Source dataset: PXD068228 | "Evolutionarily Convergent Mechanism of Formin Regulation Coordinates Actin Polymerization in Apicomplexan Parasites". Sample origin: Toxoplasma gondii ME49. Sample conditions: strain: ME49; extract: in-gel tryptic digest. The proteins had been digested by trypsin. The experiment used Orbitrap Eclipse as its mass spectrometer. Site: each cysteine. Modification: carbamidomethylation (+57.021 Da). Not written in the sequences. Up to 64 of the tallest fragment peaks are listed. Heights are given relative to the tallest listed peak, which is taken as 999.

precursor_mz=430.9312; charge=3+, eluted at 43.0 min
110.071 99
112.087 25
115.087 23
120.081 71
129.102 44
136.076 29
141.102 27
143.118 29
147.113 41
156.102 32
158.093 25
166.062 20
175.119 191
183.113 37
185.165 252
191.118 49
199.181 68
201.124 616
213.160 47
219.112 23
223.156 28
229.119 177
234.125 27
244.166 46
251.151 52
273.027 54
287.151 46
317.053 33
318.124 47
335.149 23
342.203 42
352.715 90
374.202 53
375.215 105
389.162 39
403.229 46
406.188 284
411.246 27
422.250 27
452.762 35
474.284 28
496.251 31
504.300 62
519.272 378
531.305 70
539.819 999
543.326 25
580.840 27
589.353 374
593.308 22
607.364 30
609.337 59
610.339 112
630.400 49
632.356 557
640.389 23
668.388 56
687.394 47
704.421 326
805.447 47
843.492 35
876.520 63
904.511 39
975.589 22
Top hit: LVAFRPPVHVR
Certainty: 0.99
Modified residues: none
Cleavages seen: 7 of 10
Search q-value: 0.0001
Protein: Uncharacterized protein (TGME49_225690, S8G5U5)
Organism: Toxoplasma gondii
Observed mass: 1289.772 Da
Residues the ladder does not order: F4-R5, P7-V8, H9-V10
Assigned peaks:
- 110.07: immonium H
- 112.09: immonium R-NH3
- 120.08: immonium F
- 158.09: y1-NH3
- 175.12: y1
- 185.17: a2
- 191.12: AF-CO internal
- 213.16: b2
- 219.11: AF internal
- 352.72: y6++
- 375.22: AFR internal
- 411.25: y3
- 422.25: y7-NH3++
- 474.28: VAFR internal
- 504.30: y8++
- 531.31: y9-NH3++
- 539.82: y9++
- 580.84: y10-NH3++
- 589.35: y10++
- 607.36: y5
- 687.39: y6-NH3
- 704.42: y6
- 843.49: y7-NH3